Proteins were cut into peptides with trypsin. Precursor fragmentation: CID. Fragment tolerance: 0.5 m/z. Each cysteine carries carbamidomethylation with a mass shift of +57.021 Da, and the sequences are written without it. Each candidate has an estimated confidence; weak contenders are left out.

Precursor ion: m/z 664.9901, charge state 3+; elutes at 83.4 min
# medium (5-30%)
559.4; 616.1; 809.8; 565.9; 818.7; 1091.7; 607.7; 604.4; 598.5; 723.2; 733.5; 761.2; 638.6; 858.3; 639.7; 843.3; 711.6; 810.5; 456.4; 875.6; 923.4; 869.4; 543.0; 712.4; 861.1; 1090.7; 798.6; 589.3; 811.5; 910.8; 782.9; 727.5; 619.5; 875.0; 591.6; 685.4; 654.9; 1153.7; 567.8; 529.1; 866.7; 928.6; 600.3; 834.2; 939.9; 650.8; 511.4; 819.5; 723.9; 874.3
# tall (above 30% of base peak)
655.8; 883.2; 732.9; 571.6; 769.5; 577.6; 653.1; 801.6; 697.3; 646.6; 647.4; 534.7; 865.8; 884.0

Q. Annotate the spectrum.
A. y4 456.4, y6 685.4, y7 798.6, y10^2 604.4, y11^2 697.3, y12^2 732.9, y13^2 801.6, y13^3 534.7, y14^2 865.8, y14^3 577.6, y15^2 923.4, b4 529.1, b5 600.3, b9^2 598.5, b10^2 654.9, b12^2 769.5, b14^2 869.4

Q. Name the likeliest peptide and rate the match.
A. FDEHAWR(+10.01)NELNDVTTK(+8.01) (confidence 99%)

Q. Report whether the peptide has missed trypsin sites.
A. Missed cleavages: none.

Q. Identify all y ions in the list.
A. y4, y6, y7, y10, y11, y12, y13, y14 and y15.

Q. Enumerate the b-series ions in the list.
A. b4, b5, b9, b10, b12 and b14.

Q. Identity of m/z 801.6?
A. m/z 801.6 is identified as y13^2, representing the last 13 residues (HAWRNELNDVTTK), charge 2+.